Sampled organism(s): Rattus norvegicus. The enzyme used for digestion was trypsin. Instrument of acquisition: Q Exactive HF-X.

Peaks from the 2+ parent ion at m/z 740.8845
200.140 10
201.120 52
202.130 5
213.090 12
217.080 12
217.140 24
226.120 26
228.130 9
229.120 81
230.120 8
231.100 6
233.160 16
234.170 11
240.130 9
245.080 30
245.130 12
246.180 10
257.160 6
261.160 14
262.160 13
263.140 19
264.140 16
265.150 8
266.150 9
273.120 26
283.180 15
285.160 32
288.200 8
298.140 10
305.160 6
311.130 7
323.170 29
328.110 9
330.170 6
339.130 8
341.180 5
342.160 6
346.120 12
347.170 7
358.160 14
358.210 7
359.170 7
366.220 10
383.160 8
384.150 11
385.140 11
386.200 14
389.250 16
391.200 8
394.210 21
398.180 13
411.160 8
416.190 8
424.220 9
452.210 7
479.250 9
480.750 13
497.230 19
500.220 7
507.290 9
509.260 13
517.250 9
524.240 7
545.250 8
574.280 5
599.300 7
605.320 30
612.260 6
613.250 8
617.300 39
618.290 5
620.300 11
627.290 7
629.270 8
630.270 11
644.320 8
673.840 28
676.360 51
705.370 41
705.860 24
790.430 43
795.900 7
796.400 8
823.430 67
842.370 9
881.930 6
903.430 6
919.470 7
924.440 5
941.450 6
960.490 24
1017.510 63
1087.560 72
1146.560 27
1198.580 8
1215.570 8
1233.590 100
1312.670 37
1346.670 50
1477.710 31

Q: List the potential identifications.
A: APPQPAEPWNFVK
Match confidence: 0.99
Other contenders: none found

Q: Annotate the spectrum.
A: 246.18 y2, 266.15 b3, 394.21 b4, 507.29 y4, 599.30 y10-18^2, 705.37 y12^2, 790.43 y6, 919.47 y7, 1087.56 y9, 1198.58 y10-17, 1312.67 y11

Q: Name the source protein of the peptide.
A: Carboxylesterase 1D (Ces1d, P16303), residues 66 to 78.

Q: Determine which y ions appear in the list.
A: y2, y4, y6, y7, y9, y11 and y12.